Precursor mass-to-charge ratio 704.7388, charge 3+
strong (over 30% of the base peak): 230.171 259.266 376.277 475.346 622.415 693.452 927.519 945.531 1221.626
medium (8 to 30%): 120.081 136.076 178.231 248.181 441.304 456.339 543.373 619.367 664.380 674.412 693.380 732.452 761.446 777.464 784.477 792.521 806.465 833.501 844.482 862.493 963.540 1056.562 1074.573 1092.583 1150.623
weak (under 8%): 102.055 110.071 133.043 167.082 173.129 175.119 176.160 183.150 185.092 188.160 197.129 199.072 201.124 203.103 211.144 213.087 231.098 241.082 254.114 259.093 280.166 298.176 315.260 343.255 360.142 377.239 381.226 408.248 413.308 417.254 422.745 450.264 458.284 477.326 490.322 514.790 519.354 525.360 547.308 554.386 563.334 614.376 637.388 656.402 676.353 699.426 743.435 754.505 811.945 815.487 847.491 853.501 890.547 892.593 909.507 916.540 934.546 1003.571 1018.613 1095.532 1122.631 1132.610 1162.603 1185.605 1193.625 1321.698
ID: (tmt)-ILSMSTTEEVVAFVK(tmt) (99%)
Molecular formula: C90[13C]8H164N18[15N]2O28S
Theoretical neutral mass: 2111.1954 Da
Matched intensity: 53%
Cleavages seen: 14 of 14
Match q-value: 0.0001
Source protein: Phosphoenolpyruvate-protein phosphotransferase (ptsI, P08838)
Residues: 552-566
Species: Bacillus subtilis
Peak labels: {"y1": 376.277, "tag ion": 230.171, "y3": 622.415, "b9": 1221.626, "y4": 693.452, "y2": 475.346, "b7-H2O": 945.531, "b4": 674.412, "b5": 761.446, "b8": 1092.583, "b6": 862.493, "y5": 792.521, "b6-H2O": 844.482, "imm(F)": 120.081, "b3": 543.373, "b7": 963.540, "b8-H2O": 1074.573, "b2": 456.339, "b1": 343.255, "internal EE": 259.093, "imm(E)": 102.055, "internal TE": 231.098, "b5-H2O": 743.435, "b4-H2O": 656.402, "internal EE-H2O": 241.082, "internal LS": 201.124, "internal TE-H2O": 213.087, "internal TT-H2O": 185.092, "b3-H2O": 525.360, "internal LS-CO": 173.129, "internal TEE": 360.142, "internal VVAF": 417.254, "a9": 1193.625, "a1": 315.260, "internal TT": 203.103}

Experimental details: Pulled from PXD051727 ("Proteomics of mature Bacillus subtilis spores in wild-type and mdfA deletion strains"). Species sampled: Bacillus subtilis PY79. Experimental condition: strain: PY79; material: mature spores; extract: high pH reversed-phase peptide fraction; fraction: 6. Protein digestion was performed with trypsin. Spectra were acquired on Orbitrap Fusion.